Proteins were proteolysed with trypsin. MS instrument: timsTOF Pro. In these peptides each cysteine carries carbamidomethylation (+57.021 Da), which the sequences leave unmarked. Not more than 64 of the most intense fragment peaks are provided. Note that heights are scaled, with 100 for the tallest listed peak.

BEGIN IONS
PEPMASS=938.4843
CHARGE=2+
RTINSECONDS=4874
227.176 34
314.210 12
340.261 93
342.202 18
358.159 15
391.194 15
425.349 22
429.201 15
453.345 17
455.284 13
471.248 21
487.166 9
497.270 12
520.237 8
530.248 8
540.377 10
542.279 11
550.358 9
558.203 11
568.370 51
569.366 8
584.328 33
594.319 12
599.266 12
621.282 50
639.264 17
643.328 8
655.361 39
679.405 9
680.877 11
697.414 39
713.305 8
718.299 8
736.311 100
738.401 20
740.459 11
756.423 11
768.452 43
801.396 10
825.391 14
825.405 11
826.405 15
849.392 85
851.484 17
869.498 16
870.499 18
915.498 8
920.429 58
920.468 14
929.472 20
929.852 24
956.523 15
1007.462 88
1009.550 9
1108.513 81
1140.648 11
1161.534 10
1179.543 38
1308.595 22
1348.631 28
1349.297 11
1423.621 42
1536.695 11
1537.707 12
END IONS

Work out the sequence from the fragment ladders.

The precursor has m/z 938.4843 and charge 2+, which gives a neutral mass of 1874.954 Da.

We read the y series from the C-terminus, starting from water plus a proton (19.018):
y ion 391.194: +372.176 = a mass that would fit W + W
y ion 520.237: +129.043 = E
y ion 621.282: +101.045 = T
y ion 736.311: +115.029 = D
y ion 849.392: +113.081 = L/I
y ion 920.429: +71.037 = A
y ion 1007.462: +87.033 = S
y ion 1108.513: +101.051 = T
y ion 1179.543: +71.030 = A
y ion 1308.595: +129.052 = E
y ion 1423.621: +115.026 = D
y ion 1536.695: +113.074 = L/I
From the last y ion to the intact peptide (MH+): 339.27 = a gap, not read here

We read the b series from the N-terminus, starting from a proton (1.007):
b2 227.176: +226.169 = a mass that would fit L/I + L/I
b3 340.261: +113.085 = L/I
b4 453.345: +113.084 = L/I
b5 568.370: +115.025 = D
b6 697.414: +129.044 = E
b7 768.452: +71.038 = A
b8 869.498: +101.046 = T
b9 956.523: +87.025 = S
b11 1140.648: +184.125 = a mass that would fit A + L/I

That gives [226.169]LLDEATSALDTE[372.176]; these steps do not settle the rest. Any L could be I.

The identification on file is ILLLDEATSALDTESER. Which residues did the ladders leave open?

IL weighs 226.168, for the gap of 226.169.
SER weighs 372.176, for the gap of 372.176.
The peptide's calculated mass is 1874.947 Da.

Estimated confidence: firm, 99%
Peak labels: 227.176 (b2) | 340.261 (b3) | 342.202 (int LLD) | 358.159 (int LDE) | 391.194 (y3) | 425.349 (a4) | 429.201 (int LDEA) | 453.345 (b4) | 455.284 (int LLLD) | 471.248 (int LLDE) | 520.237 (y4) | 540.377 (a5) | 550.358 (b5-H2O) | 568.370 (b5) | 621.282 (y5) | 679.405 (b6-H2O) | 697.414 (b6) | 718.299 (y6-H2O) | 736.311 (y6) | 740.459 (a7) | 768.452 (b7) | 825.391 (y15²⁺) | 849.392 (y7) | 851.484 (b8-H2O) | 869.498 (b8) | 870.499 (b8 iso1) | 920.429 (y8) | 929.472 (parent-H2O²⁺) | 956.523 (b9) | 1007.462 (y9) | 1009.550 (b10-H2O) | 1108.513 (y10) | 1140.648 (b11) | 1161.534 (y11-H2O) | 1179.543 (y11) | 1308.595 (y12) | 1423.621 (y13) | 1536.695 (y14) | 1537.707 (y14 iso1)